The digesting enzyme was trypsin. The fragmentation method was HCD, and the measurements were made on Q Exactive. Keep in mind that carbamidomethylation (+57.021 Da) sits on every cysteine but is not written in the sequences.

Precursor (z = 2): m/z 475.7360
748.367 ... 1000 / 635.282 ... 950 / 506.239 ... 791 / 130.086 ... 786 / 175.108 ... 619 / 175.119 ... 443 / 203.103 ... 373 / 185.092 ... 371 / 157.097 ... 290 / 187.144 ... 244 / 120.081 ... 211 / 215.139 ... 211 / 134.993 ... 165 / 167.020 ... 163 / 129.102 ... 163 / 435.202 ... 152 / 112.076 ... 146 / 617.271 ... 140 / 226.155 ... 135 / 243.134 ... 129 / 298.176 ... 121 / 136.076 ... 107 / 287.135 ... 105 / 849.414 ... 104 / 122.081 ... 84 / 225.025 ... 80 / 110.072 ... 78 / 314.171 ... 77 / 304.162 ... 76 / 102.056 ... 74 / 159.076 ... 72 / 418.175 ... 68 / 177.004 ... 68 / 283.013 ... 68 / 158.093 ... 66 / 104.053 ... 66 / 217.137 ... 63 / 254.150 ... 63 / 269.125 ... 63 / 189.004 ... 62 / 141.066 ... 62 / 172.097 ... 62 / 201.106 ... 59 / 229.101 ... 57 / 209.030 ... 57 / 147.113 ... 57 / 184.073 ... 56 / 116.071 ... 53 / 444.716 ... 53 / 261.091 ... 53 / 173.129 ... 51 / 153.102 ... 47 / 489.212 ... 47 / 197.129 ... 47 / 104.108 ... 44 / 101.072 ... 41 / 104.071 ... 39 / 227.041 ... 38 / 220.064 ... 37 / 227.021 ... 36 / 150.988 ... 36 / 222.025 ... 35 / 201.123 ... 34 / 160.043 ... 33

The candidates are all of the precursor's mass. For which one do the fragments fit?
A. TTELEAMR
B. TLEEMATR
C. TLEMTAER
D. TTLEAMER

TTLEAMER, listed as D.

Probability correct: 0.99
Peak annotations: 175.119 -> y1 | 304.162 -> y2 | 435.202 -> y3 | 506.239 -> y4 | 635.282 -> y5 | 748.367 -> y6 | 849.414 -> y7 | 203.103 -> b2 | 158.093 -> y1-NH3 | 287.135 -> y2-NH3 | 418.175 -> y3-NH3 | 489.212 -> y4-NH3 | 617.271 -> y5-H2O | 185.092 -> b2-H2O | 298.176 -> b3-H2O | 175.108 -> a2 | 187.144 -> int TL-CO | 197.129 -> int TL-H2O | 215.139 -> int TL | 243.134 -> int LE | 261.091 -> int ME | 314.171 -> int LEA | 102.056 -> Imm-E | 104.053 -> Imm-M